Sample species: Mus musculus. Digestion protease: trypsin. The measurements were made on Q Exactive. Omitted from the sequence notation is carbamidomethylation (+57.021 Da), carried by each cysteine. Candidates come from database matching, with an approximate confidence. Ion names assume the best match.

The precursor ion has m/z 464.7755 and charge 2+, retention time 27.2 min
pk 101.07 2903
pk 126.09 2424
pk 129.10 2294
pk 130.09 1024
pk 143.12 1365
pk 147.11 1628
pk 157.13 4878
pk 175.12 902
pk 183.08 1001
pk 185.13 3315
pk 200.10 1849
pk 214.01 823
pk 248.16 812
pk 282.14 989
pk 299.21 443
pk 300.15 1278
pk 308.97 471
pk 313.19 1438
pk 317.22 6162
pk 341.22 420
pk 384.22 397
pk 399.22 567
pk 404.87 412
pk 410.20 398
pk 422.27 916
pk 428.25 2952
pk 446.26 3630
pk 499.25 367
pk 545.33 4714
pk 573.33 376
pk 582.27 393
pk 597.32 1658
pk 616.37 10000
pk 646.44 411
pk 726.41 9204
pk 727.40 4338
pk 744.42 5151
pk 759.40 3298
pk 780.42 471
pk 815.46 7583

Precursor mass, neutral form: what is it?
First m/z − 1.00728, then × 2: 927.536 Da.

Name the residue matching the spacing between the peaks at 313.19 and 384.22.
Gap: 71.03 | Match: alanine (A) | Residue mass: 71.04

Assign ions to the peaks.
Imm-Q = 101.07 | Imm-K(ac)-17 = 126.09 | y1-18 = 129.10 | y1-17 = 130.09 | Imm-K(ac) = 143.12 | y1 = 147.11 | a2 = 157.13 | b2 = 185.13 | internal AQ = 200.10 | internal EK[Acetyl]-18 = 282.14 | y2-18 = 299.21 | internal EK[Acetyl] = 300.15 | b3 = 313.19 | y2 = 317.22 | b4 = 384.22 | internal VEK[Acetyl] = 399.22 | y3-18 = 428.25 | y3 = 446.26 | y4 = 545.33 | y5 = 616.37 | y6-18 = 726.41 | y6-17 = 727.40 | y6 = 744.42 | y7 = 815.46

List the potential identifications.
IAQAVEK[Acetyl]K, secure

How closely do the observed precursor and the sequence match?
The m/z calculates to 464.7767, so the error is -2.7 ppm.

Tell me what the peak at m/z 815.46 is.
mz=815.46; ion=y7; description=the last 7 residues (AQAVEKK), charge 1+